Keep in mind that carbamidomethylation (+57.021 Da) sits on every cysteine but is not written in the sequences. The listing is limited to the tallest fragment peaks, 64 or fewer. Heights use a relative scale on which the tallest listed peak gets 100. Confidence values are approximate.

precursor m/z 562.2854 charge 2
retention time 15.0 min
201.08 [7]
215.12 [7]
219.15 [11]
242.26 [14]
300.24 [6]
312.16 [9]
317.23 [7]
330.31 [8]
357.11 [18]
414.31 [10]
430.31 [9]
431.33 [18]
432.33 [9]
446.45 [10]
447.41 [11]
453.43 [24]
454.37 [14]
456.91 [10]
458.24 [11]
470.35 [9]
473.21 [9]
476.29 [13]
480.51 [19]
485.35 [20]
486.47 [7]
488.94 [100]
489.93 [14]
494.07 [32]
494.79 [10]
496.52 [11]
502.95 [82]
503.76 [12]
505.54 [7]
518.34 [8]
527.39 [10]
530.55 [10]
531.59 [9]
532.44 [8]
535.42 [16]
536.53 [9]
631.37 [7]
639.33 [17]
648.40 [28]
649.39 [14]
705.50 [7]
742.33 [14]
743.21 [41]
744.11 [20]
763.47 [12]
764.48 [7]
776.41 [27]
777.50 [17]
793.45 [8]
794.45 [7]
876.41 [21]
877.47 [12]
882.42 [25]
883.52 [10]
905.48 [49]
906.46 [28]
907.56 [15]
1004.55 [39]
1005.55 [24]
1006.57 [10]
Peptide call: LKDQYGAEVT (high)
Mods: none
Theoretical neutral mass: 1122.5557 Da
Bonds covered: 8 of 9
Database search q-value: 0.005
Neutral mass: 1122.556 Da
Termini: one end was not made by the enzyme
Ion assignments: 219.15 [y2]; 476.29 [y5]; 639.33 [y6]; 882.42 [y8]; 242.26 [b2]; 357.11 [b3]; 485.35 [b4]; 648.40 [b5]; 705.50 [b6]; 776.41 [b7]; 905.48 [b8]; 1004.55 [b9]; 502.95 [b9++]; 201.08 [y2-H2O]; 330.31 [y3-H2O]; 458.24 [y5-H2O]; 631.37 [b5-NH3]; 486.47 [b4 iso1]; 649.39 [b5 iso1]; 777.50 [b7 iso1]; 883.52 [y8 iso1]; 906.46 [b8 iso1]; 1005.55 [b9 iso1]

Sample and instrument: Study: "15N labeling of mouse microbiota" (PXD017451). The sample: organism: Mus musculus gut microbiota; material: stool; treatment: 15N-labelled diet; mixture: labelled sample plus unlabelled day 0 reference. The protease here was trypsin. Spectra were recorded on LTQ Orbitrap Elite using CID fragmentation. Fragment tolerance: 0.5 m/z.